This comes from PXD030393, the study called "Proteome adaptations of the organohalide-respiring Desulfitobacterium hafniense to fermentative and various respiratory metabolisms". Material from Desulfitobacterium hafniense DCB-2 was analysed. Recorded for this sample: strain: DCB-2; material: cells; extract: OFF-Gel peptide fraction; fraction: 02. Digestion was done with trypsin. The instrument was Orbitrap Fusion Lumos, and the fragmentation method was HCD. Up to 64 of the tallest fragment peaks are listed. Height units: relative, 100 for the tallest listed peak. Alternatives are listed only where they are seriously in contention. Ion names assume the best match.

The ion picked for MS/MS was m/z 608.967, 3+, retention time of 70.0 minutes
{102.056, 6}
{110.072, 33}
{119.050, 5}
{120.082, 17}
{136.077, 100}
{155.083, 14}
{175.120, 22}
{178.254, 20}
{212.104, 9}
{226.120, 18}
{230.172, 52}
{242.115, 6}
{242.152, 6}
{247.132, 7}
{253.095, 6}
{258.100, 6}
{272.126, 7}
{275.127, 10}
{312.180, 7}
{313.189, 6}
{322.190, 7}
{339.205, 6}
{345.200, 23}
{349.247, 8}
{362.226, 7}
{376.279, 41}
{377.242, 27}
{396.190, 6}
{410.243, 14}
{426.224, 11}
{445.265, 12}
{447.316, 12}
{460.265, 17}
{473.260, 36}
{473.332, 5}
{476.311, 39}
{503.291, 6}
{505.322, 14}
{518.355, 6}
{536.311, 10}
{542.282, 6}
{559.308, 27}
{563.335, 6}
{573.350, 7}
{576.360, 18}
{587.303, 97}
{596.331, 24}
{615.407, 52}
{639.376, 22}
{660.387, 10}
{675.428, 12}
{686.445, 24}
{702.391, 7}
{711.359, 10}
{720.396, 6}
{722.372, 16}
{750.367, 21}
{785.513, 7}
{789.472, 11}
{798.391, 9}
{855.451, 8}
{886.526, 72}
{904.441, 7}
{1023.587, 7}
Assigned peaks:
m/z 175.120: y1
m/z 312.180: y2
m/z 426.224: y3
m/z 596.331: y5
m/z 711.359: y6
m/z 798.391: y7
m/z 377.242: b1
m/z 476.311: b2
m/z 639.376: b3
m/z 855.451: b5
m/z 349.247: a1
m/z 110.072: H immonium
m/z 120.082: F immonium
m/z 136.077: Y immonium
m/z 230.172: tag ion
ID: [TMT6plex]-FVYTDGDSDGINHR (confidence 99%)
PTMs: a TMT 6/10/11-plex tag on the N-terminus | Intensity explained: 34% | Source protein: Peptidase M56 BlaR1 (Dhaf_2099, B8FRZ7) | Residues the ladder does not order: T4-D5, G6-D7, G10-I11